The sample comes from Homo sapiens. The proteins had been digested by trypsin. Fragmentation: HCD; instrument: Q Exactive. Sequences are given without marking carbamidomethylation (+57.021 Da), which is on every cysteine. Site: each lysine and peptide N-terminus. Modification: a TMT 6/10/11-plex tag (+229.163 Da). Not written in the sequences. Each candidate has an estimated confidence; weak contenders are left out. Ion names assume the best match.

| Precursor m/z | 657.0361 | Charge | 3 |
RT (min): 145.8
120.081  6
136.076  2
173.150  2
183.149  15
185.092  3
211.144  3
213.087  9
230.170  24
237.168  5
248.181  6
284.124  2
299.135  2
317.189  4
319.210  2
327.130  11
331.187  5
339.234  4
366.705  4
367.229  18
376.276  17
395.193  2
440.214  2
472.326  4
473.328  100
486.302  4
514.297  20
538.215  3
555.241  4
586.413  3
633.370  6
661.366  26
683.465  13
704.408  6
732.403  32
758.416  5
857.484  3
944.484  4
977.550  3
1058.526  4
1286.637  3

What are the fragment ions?
376.276 y1+ +K; 473.328 y2+ +P; 237.168 y2++; 586.413 y3+ +I; 683.465 y4+ +P; 367.229 b1+ +H; 514.297 b2+ +F; 661.366 b3+ +F; 331.187 b3++; 732.403 b4+ +A; 366.705 b4++; 944.484 b6+ +PD; 1058.526 b7+ +N; 1286.637 b9+ +LD; 339.234 a1+; 486.302 a2+; 633.370 a3+; 704.408 a4+; 183.149 PI-CO internal; 185.092 PD-CO internal; 211.144 PI internal; 213.087 PD internal; 284.124 APD internal; 327.130 PDN internal; 440.214 PDNL internal; 555.241 PDNLD internal; 120.081 imm F; 230.170 intact tag

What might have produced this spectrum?
HFFAPDNLDPIPK
Reliability: very high, 99%

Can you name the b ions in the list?
b1, b2, b3, b4, b6, b7 and b9.